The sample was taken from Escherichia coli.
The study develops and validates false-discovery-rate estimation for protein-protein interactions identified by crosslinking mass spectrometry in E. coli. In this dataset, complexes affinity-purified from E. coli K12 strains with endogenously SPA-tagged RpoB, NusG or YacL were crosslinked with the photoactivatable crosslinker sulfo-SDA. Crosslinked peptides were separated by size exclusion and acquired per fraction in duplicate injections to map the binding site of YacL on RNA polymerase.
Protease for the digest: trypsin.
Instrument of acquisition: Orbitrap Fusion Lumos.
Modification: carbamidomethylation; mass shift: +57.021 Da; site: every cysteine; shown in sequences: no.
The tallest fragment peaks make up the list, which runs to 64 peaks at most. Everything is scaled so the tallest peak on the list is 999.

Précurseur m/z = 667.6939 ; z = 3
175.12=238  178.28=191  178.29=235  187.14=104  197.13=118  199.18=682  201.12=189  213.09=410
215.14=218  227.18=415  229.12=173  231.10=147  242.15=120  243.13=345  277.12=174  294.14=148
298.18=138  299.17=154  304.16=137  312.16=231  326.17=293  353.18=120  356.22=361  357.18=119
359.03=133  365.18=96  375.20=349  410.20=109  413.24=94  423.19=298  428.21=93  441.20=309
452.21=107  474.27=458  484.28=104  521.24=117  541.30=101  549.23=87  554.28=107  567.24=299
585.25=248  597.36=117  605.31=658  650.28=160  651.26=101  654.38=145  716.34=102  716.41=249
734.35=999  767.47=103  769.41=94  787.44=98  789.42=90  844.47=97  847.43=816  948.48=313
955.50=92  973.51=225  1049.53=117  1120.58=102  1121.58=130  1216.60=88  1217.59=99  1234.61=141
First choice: LLELQGIANTTLEMVAER - very strong, 99%
Matched intensity: 55%
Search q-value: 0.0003
Taxon: Escherichia coli
Neutral mass: 2000.060 Da
Order taken from the database: L4-Q5, A8-N9
Matched peaks:
* 175.12 = y1
* 187.14 = int. TL-CO
* 197.13 = int. TL-H2O
* 199.18 = a2
* 215.14 = int. TL
* 227.18 = b2
* 242.15 = int. LQ
* 243.13 = int. LE
* 299.17 = int. LQG
* 304.16 = y2
* 356.22 = b3
* 375.20 = y3
* 428.21 = int. ELQG
* 474.27 = y4
* 484.28 = int. LELQ
* 597.36 = b5
* 605.31 = y5
* 654.38 = b6
* 716.34 = y6-H2O
* 734.35 = y6
* 767.47 = b7
* 847.43 = y7
* 948.48 = y8
* 1049.53 = y9
* 1216.60 = y11-H2O
* 1217.59 = y11-NH3
* 1234.61 = y11